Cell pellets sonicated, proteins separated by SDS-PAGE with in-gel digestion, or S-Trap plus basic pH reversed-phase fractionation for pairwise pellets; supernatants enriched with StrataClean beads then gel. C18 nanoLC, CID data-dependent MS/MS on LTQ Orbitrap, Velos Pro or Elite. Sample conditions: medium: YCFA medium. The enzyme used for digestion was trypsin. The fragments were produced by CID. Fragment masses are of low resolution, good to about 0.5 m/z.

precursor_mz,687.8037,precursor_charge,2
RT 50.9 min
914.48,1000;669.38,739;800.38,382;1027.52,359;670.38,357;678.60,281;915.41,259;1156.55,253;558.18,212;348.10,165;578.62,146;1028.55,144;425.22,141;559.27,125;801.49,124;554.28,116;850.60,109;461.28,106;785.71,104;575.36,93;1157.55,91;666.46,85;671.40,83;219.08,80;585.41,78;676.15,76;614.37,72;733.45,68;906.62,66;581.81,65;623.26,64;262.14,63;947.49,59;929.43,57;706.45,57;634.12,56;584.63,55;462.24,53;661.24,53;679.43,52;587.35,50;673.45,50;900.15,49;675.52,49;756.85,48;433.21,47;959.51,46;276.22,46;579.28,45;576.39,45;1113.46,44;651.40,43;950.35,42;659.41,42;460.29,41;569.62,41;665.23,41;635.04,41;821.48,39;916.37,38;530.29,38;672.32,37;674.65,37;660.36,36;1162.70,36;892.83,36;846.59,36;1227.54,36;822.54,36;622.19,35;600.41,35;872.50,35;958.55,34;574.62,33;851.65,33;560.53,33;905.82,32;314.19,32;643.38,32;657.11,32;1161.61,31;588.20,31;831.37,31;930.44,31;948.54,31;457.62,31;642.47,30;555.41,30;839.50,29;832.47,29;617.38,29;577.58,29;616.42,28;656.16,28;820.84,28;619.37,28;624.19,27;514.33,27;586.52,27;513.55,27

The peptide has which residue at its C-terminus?
R, arginine.

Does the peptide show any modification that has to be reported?
The answer is no.

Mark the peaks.
914.48 -> y_7, 669.38 -> y_5, 800.38 -> y_6, 1027.52 -> y_8, 670.38 -> y_5 13C, 678.60 -> precursor-H2O(2+), 915.41 -> y_7 13C, 1156.55 -> y_9, 348.10 -> b_3, 1028.55 -> y_8 13C, 425.22 -> y_3, 801.49 -> y_6 13C, 554.28 -> y_4, 461.28 -> b_4, 575.36 -> b_5, 1157.55 -> y_9 13C, 219.08 -> b_2, 262.14 -> y_2, 706.45 -> b_6, 433.21 -> a_4, 576.39 -> b_5 13C, 1113.46 -> b_9, 651.40 -> y_5-H2O, 950.35 -> b_8, 821.48 -> b_7, 1227.54 -> y_10, 555.41 -> y_4 13C

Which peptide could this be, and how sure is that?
{"FAELNMDEYSR": 0.99}

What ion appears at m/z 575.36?
m/z 575.36 corresponds to b_5, i.e. the first 5 residues (FAELN), charge 1+.